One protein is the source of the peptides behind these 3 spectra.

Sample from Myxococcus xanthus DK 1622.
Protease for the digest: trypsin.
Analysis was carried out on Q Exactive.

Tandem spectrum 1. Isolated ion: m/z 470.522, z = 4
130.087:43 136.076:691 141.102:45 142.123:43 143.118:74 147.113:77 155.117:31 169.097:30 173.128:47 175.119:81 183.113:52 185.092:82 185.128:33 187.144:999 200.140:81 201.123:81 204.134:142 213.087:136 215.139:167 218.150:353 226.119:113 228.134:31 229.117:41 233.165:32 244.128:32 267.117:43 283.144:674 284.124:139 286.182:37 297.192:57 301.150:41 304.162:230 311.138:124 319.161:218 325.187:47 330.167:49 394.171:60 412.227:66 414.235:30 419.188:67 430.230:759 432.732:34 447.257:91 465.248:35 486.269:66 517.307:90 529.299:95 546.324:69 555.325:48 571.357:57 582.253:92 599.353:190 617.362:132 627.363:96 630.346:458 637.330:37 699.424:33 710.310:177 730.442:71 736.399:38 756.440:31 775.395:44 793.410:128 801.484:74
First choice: TLDPAKPQVQALAVKDGK
Match confidence: 99%
Ion assignments:
130.087 43 y1-17
136.076 691 n/a
141.102 45 internal PA-28
142.123 43 n/a
143.118 74 n/a
147.113 77 y1
155.117 31 n/a
169.097 30 internal PA
173.128 47 n/a
175.119 81 n/a
183.113 52 n/a
185.092 82 internal DP-28
185.128 33 internal AL
187.144 999 a2
200.140 81 internal AK
201.123 81 internal LD-28
204.134 142 y2
213.087 136 internal DP
215.139 167 b2
218.150 353 n/a
226.119 113 internal PQ
228.134 31 internal QV
229.117 41 internal LD
233.165 32 n/a
244.128 32 internal KD
267.117 43 n/a
283.144 674 n/a
284.124 139 internal DPA
286.182 37 n/a
297.192 57 internal PAK
301.150 41 y3-18
304.162 230 n/a
311.138 124 n/a
319.161 218 y3
325.187 47 internal PQV
330.167 49 b3
394.171 60 n/a
412.227 66 n/a
414.235 30 internal AVKD
419.188 67 n/a
430.230 759 y4-17
432.732 34 n/a
447.257 91 y4
465.248 35 n/a
486.269 66 n/a
517.307 90 y15^3+
529.299 95 y5-17
546.324 69 y5
555.325 48 n/a
571.357 57 n/a
582.253 92 n/a
599.353 190 y6-18
617.362 132 y6
627.363 96 y12^2+
630.346 458 n/a
637.330 37 n/a
699.424 33 n/a
710.310 177 n/a
730.442 71 y7
736.399 38 n/a
756.440 31 n/a
775.395 44 n/a
793.410 128 n/a
801.484 74 y8
Apparently also in the isolation window: LRDTLVGAYDER [z=3] - y1 175.12, y2 304.16, y3 419.19, b4 486.27, y4 582.25, y6 710.31

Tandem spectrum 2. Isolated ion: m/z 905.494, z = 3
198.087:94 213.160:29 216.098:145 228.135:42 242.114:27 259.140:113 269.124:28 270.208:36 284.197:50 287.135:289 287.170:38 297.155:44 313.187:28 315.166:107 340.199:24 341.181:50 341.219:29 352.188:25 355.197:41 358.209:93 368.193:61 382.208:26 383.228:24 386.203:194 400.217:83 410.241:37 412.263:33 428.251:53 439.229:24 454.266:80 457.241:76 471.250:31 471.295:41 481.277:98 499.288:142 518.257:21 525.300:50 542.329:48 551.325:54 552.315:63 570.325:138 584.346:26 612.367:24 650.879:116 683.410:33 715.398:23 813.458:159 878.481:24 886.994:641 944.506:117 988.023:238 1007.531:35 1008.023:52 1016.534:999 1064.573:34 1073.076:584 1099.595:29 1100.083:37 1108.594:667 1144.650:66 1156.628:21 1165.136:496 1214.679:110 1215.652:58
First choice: ASGAVLALGSDFPVERPNVLAGLYAAR
Match confidence: 99%
Ion assignments:
198.087 94 b3-18
213.160 29 internal VL
216.098 145 b3
228.135 42 internal GAV
242.114 27 n/a
259.140 113 a4
269.124 28 b4-18
270.208 36 n/a
284.197 50 internal AVL
287.135 289 b4
287.170 38 n/a
297.155 44 n/a
313.187 28 n/a
315.166 107 internal SGAV
340.199 24 n/a
341.181 50 n/a
341.219 29 internal GAVL
352.188 25 n/a
355.197 41 n/a
358.209 93 a5
368.193 61 b5-18
382.208 26 n/a
383.228 24 n/a
386.203 194 b5
400.217 83 n/a
410.241 37 n/a
412.263 33 n/a
428.251 53 n/a
439.229 24 n/a
454.266 80 n/a
457.241 76 n/a
471.250 31 n/a
471.295 41 a6
481.277 98 b6-18
499.288 142 b6
518.257 21 n/a
525.300 50 n/a
542.329 48 a7
551.325 54 n/a
552.315 63 b7-18
570.325 138 b7
584.346 26 n/a
612.367 24 n/a
650.879 116 y12^2+
683.410 33 b8
715.398 23 y13^2+
813.458 159 y15^2+
878.481 24 y16-17^2+
886.994 641 y16^2+
944.506 117 y17^2+
988.023 238 y18^2+
1007.531 35 y19-18^2+
1008.023 52 y19-17^2+
1016.534 999 y19^2+
1064.573 34 y20-17^2+
1073.076 584 y20^2+
1099.595 29 y21-18^2+
1100.083 37 y21-17^2+
1108.594 667 y21^2+
1144.650 66 y11
1156.628 21 y22-17^2+
1165.136 496 y22^2+
1214.679 110 y23^2+
1215.652 58 n/a

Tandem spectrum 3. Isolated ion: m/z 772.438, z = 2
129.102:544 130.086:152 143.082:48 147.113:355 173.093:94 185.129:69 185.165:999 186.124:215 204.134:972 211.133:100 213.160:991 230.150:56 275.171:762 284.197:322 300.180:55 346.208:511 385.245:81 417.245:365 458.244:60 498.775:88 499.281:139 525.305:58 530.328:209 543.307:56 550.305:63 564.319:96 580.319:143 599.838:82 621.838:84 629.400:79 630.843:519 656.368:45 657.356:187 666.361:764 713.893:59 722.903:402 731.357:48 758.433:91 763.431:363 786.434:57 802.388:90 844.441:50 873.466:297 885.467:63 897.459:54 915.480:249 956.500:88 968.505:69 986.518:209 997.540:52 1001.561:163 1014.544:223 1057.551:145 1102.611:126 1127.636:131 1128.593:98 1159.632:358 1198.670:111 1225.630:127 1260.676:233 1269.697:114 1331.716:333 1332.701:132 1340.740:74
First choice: VLATGTKDEVLAAAGK
Match confidence: 99%
Ion assignments:
129.102 544 y1-18
130.086 152 y1-17
143.082 48 internal AA
147.113 355 y1
173.093 94 internal AT
185.129 69 internal LA
185.165 999 a2
186.124 215 y2-18
204.134 972 y2
211.133 100 n/a
213.160 991 b2
230.150 56 internal TK
275.171 762 y3
284.197 322 b3
300.180 55 n/a
346.208 511 y4
385.245 81 b4
417.245 365 y5
458.244 60 b9^2+
498.775 88 b10-18^2+
499.281 139 n/a
525.305 58 b6-18
530.328 209 y6
543.307 56 n/a
550.305 63 n/a
564.319 96 b11^2+
580.319 143 y12^2+
599.838 82 b12^2+
621.838 84 y13-18^2+
629.400 79 y7
630.843 519 y13^2+
656.368 45 n/a
657.356 187 y14-18^2+
666.361 764 y14^2+
713.893 59 y15-18^2+
722.903 402 y15^2+
731.357 48 n/a
758.433 91 y8
763.431 363 precursor-18^2+
786.434 57 b8
802.388 90 n/a
844.441 50 n/a
873.466 297 y9
885.467 63 n/a
897.459 54 b9-18
915.480 249 b9
956.500 88 n/a
968.505 69 n/a
986.518 209 n/a
997.540 52 n/a
1001.561 163 y10
1014.544 223 b10
1057.551 145 n/a
1102.611 126 y11
1127.636 131 b11
1128.593 98 n/a
1159.632 358 y12
1198.670 111 b12
1225.630 127 n/a
1260.676 233 y13
1269.697 114 b13
1331.716 333 y14
1332.701 132 n/a
1340.740 74 b14

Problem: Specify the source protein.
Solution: Lipoprotein (MXAN_0659, Q1DEJ6).

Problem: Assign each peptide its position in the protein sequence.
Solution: TLDPAKPQVQALAVKDGK (81-98), VLATGTKDEVLAAAGK (99-114), ASGAVLALGSDFPVERPNVLAGLYAAR (485-511).

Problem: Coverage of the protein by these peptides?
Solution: 61/600 residues (10%).